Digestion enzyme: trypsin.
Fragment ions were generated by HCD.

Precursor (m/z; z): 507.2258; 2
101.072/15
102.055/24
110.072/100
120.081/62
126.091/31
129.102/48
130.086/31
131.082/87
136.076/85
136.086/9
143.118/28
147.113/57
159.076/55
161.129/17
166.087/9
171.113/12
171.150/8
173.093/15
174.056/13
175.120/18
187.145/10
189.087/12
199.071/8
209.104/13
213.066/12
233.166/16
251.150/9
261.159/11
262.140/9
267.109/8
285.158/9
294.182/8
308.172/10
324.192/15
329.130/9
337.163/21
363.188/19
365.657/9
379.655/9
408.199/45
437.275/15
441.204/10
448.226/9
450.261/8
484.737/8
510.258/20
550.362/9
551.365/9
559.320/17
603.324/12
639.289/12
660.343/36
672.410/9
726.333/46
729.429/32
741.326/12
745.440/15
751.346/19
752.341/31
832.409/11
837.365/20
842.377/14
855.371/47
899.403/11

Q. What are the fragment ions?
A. y1 +K 147.113, y2 +D 262.140, y3 +T 363.188, y4 +F 510.258, y6 +SE 726.333, y7 +E 855.371, b2 +SA 159.076, y1-H2O 129.102, y1-NH3 130.086, y7-H2O 837.365, a2 131.082, imm(E) 102.055, imm(F) 120.081

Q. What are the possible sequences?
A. {"SAESEFTDK": "99%"}

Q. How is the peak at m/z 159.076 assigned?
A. What appears at m/z 159.076 is b2, namely the first 2 residues (SA), charge 1+.

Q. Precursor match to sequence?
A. Theory gives m/z 507.2247; the error is then +2.1 ppm.

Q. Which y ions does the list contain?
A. y1, y2, y3, y4, y6 and y7.

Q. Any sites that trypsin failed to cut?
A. There are none.